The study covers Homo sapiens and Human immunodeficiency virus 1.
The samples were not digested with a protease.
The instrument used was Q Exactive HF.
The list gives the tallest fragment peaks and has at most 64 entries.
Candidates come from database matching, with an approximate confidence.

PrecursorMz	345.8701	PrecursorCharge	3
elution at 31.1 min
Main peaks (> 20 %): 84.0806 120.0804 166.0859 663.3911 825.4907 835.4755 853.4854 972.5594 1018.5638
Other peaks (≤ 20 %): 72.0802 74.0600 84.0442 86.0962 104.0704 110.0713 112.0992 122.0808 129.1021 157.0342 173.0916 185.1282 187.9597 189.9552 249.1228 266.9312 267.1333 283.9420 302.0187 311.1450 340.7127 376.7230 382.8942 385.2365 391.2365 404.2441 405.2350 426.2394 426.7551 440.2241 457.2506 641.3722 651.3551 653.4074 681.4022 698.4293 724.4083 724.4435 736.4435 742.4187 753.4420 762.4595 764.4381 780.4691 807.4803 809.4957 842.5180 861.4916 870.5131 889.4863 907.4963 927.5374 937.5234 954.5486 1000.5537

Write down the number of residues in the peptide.
Residue count: 9.

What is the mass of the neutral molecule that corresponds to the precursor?
1034.588 Da = 3 × (m/z − 1.00728).

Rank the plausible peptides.
1. KGRDKLATF (confident)

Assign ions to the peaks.
imm. T at 74.0600, imm. K-NH3 at 84.0806, imm. L/I at 86.0962, imm. F at 120.0804, y1+ at 166.0859, internal AT at 173.0916, internal LA at 185.1282, y2-H2O+ at 249.1228, y2+ at 267.1333, b6-H2O++ at 340.7127, b7-NH3++ at 376.7230, b7++ at 385.2365, b8-H2O++ at 426.7551, b4-NH3+ at 440.2241, b4+ at 457.2506, b6-NH3+ at 681.4022, b6+ at 698.4293, a8+ at 842.5180, b8-NH3+ at 853.4854, b8+ at 870.5131, y8-H2O+ at 889.4863, y8+ at 907.4963